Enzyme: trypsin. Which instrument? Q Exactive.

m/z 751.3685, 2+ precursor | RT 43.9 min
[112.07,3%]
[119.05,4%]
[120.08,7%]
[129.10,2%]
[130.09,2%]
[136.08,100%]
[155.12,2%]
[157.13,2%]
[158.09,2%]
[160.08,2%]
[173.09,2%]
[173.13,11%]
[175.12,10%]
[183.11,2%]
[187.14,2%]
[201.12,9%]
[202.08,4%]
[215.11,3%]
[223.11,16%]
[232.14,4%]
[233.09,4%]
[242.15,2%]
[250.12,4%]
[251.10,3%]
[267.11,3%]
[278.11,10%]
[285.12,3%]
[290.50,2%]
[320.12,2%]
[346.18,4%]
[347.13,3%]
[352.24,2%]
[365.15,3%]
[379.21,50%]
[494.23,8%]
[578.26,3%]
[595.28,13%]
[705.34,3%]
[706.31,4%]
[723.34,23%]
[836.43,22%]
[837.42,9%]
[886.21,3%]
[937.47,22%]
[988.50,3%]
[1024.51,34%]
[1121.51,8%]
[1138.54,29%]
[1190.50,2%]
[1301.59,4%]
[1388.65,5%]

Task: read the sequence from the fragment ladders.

At charge 2+, a precursor m/z of 751.3685 gives a neutral mass of 1500.722 Da.

With water plus a proton (19.018) as the starting point, the y ladder from the C-terminus reads:
y1 175.12: +156.10 = R
y2 232.14: +57.02 = G
y3 379.21: +147.07 = F
y4 494.23: +115.02 = D
y5 595.28: +101.05 = T
y6 723.34: +128.06 = Q
y7 836.43: +113.09 = L/I
y8 937.47: +101.04 = T
y9 1024.51: +87.04 = S
y10 1138.54: +114.03 = N
y12 1388.65: +250.11 = tentatively S + Y, order unknown
Final y -> MH+: 113.08 = L/I

From these steps alone: L(250.11 Da)NSTLQTDFGR. Mass does not tell L from I, so L stands for either.

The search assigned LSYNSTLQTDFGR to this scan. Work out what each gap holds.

250.11 Da is SY, whose residues add up to 250.095.
Whole peptide: calculated 1500.721 Da, measured 1500.722.

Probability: 99%
Fragment matches:
ion	m/z
imm(F)	120.08
imm(Y)	136.08
y1-NH3+	158.09
a2+	173.13
y1+	175.12
b2-H2O+	183.11
b2+	201.12
int(NS)	202.08
y2-NH3+	215.11
int(SY-CO)	223.11
y2+	232.14
int(SY-H2O)	233.09
int(LQ)	242.15
int(YN-CO)	250.12
int(SY)	251.10
int(YN)	278.11
int(DFG)	320.12
b3-H2O+	346.18
int(SYN-H2O)	347.13
int(SYN)	365.15
y3+	379.21
y4+	494.23
y5-NH3+	578.26
y5+	595.28
y6-H2O+	705.34
y6-NH3+	706.31
y6+	723.34
y7+	836.43
y8+	937.47
y9+	1024.51
y10+	1138.54
y12+	1388.65